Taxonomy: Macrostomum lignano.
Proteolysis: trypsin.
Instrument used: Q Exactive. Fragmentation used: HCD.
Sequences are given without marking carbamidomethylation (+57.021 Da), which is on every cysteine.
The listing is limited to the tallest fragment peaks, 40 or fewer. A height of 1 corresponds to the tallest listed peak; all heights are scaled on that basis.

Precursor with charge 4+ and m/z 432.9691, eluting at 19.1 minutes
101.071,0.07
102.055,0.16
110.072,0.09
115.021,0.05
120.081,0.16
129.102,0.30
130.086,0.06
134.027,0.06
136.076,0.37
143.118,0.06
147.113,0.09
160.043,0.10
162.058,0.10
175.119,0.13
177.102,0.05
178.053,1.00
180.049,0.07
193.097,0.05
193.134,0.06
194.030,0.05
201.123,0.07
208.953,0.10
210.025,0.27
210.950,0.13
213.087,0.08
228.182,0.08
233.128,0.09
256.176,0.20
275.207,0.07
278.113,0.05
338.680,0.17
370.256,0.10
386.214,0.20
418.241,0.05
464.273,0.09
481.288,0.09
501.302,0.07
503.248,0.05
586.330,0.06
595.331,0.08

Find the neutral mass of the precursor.
1727.847 Da. Working: subtract the proton mass 1.00728 from the m/z, then multiply by 4.

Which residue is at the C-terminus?
Lysine, K.

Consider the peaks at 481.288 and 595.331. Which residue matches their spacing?
The match is asparagine (N): gap 114.043, residue mass 114.043.

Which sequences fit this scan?
1. RVPQNEPYDEPEKK: 99%

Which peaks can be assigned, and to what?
{"147.113": "y1", "275.207": "y2", "501.302": "y4", "503.248": "y8^2", "256.176": "b2", "481.288": "b4", "595.331": "b5", "129.102": "y1-H2O", "130.086": "y1-NH3", "120.081": "b2-NH3^2", "228.182": "a2", "101.071": "Q immonium", "102.055": "E immonium", "136.076": "Y immonium"}

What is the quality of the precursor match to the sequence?
The expected m/z is 432.9692, making the error -0.3 ppm.